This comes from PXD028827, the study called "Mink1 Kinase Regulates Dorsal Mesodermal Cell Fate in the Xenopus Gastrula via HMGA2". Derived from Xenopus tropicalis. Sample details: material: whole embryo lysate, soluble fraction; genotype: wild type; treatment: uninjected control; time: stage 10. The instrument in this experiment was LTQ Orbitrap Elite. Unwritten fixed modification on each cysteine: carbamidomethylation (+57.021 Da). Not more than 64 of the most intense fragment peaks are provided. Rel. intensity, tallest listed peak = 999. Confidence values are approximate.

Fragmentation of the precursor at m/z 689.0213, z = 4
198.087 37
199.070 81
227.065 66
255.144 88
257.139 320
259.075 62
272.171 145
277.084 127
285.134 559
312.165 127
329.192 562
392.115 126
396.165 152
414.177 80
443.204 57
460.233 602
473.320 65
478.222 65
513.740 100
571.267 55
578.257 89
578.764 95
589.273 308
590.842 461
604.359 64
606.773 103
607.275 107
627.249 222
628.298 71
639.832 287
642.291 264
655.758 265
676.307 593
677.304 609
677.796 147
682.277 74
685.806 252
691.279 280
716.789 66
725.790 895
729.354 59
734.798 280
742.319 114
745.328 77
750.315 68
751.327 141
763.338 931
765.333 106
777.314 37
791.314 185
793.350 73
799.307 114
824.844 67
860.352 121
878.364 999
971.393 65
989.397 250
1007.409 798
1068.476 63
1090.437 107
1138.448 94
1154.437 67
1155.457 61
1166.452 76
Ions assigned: {"272.171": "y2 +PR", "329.192": "y3 +G", "460.233": "y4 +M", "589.273": "y5 +E", "676.307": "y6 +S", "763.338": "y7 +S", "878.364": "y8 +D", "1007.409": "y9 +E", "1154.437": "y10 +M(ox)", "285.134": "b2 +HF", "414.177": "b3 +E", "627.249": "b11++", "655.758": "b12++ +G", "691.279": "b13++ +A", "734.798": "b14++ +S", "255.144": "y2-NH3", "312.165": "y3-NH3", "443.204": "y4-NH3", "571.267": "y5-H2O", "745.328": "y7-H2O", "989.397": "y9-H2O", "1090.437": "y10-CH4SO", "396.165": "b3-H2O", "478.222": "b9-H3PO4++", "513.740": "b10-H3PO4++", "578.257": "b11-H3PO4++", "606.773": "b12-H3PO4++", "642.291": "b13-H3PO4++", "682.277": "b13-H2O++", "685.806": "b14-H3PO4++", "725.790": "b14-H2O++", "751.327": "b15-H3PO4++", "791.314": "b15-H2O++", "824.844": "b16-H3PO4++", "257.139": "a2", "259.075": "int(M(ox)E-H2O)", "277.084": "int(M(ox)E)", "392.115": "int(M(ox)ED)", "578.764": "b11-H3PO4++ iso1", "607.275": "b12-H3PO4++ iso1", "1155.457": "y10 iso1"}
Best match: HFES(ph)TGRASAEGASMM(ox)EDSSEMGPR
Confidence in the match: toss-up, 60%
Runners-up: HFESTGRAS(ph)AEGASMM(ox)EDSSEMGPR (long shot, 25%); HFEST(ph)GRASAEGASMM(ox)EDSSEMGPR (long shot, 10%)